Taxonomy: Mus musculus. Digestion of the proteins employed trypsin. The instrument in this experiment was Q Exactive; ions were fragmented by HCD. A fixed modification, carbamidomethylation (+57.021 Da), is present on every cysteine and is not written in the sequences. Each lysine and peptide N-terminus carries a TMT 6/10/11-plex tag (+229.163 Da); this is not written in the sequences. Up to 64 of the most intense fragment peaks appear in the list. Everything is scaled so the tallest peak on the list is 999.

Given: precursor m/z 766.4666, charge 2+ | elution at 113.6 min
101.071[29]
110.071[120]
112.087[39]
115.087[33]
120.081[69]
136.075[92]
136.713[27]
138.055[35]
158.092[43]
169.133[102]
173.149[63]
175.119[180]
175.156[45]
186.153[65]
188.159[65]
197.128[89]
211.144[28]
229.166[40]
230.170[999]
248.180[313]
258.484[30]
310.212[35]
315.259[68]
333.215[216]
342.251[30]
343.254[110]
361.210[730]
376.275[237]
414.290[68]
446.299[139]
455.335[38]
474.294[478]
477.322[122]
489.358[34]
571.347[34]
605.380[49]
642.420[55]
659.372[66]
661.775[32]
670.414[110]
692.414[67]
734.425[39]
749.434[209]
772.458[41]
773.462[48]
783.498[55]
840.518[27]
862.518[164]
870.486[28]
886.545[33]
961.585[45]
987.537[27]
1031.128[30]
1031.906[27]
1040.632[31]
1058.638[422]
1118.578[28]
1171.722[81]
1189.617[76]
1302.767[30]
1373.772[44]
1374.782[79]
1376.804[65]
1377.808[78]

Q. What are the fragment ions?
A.
y1 +K 376.28
y2 +T 477.32
y3 +Q 605.38
y4 +S 692.41
y5 +G 749.43
y6 +L 862.52
y7 +V 961.59
y8 +P 1058.64
y9 +L 1171.72
b1 +M 361.21
b2 +L 474.29
b3 +P 571.35
b4 +V 670.41
b5 +L 783.50
b6 +G 840.52
y8-H2O 1040.63
a1 333.22
a2 446.30
a4 642.42
internal PV-CO 169.13
internal PV 197.13
internal LP 211.14
internal LPV 310.21
imm Q 101.07
tag ion 230.17

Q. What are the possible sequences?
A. MLPVLGSQTK - almost certain